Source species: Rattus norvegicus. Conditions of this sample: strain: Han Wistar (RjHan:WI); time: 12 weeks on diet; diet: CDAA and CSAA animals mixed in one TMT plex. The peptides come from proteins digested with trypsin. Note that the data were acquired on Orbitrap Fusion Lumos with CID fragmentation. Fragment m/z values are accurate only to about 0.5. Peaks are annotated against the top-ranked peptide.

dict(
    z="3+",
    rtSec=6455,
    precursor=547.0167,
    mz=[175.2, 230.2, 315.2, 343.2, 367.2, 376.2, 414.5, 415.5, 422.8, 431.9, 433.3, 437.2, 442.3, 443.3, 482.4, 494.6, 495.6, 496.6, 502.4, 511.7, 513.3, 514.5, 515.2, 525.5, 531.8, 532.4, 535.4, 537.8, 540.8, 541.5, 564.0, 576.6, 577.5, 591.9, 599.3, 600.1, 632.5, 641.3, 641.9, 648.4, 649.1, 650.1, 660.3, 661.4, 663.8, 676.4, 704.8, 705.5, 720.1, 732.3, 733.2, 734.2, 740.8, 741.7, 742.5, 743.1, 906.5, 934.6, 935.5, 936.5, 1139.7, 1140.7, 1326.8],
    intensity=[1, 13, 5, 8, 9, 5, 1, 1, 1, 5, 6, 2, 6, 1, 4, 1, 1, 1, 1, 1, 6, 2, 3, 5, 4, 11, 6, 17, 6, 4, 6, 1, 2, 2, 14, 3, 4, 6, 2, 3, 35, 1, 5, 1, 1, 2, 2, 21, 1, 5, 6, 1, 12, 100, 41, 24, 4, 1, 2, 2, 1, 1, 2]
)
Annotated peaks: y_7 2+ at 649.1; y_6 2+ at 599.3; y_2 2+ at 367.2; b_1 at 343.2; b_2 at 442.3; b_3 at 513.3; y_5 2+ at 564.0; y_3 2+ at 431.9; a_1 at 315.2; y_1 at 376.2; b_7 2+ at 632.5; y_4 2+ at 482.4; b_6 at 906.5; b_4 at 676.4; b_3 isotope at 514.5; b_2 isotope at 443.3
Leading candidate: (tmt)-IVAYTEK(tmt)K(tmt) 99%
Formula: C68[13C]12H134N13[15N]3O19 | Calculated monoisotopic mass: 1638.0325 Da | Error: -2.6 ppm | Matched intensity: 25% | Species: Rattus norvegicus | Measured neutral mass: 1638.028 Da